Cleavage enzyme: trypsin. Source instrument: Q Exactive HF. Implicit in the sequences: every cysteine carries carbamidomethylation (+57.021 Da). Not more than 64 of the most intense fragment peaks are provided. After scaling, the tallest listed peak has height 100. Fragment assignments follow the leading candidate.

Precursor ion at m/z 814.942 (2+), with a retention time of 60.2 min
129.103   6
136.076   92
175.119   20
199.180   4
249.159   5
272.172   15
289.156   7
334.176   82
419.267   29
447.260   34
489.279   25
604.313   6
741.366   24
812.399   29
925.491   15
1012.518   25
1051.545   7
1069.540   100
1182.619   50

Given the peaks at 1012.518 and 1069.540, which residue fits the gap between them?
Gap 57.022: glycine (G), residue mass 57.021.

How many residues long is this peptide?
A total of 15 residues.

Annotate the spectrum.
136.08: imm. Y, 175.12: y_1, 334.18: b_3, 419.27: a_4, 447.26: b_4, 489.28: y_4, 741.37: y_6, 812.40: y_7, 925.49: y_8, 1012.52: y_9, 1069.54: y_10, 1182.62: y_11

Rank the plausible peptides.
* IGYLIGSLAHDSINR (0.99)

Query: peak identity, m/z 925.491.
The peak at m/z 925.491 belongs to y_8, i.e. the last 8 residues (LAHDSINR), charge 1+.

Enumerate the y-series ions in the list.
y1, y4, y6, y7, y8, y9, y10 and y11.

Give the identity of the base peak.
For m/z 1069.540, the assignment is y_10: the last 10 residues (GSLAHDSINR), charge 1+.

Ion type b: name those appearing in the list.
b3 and b4.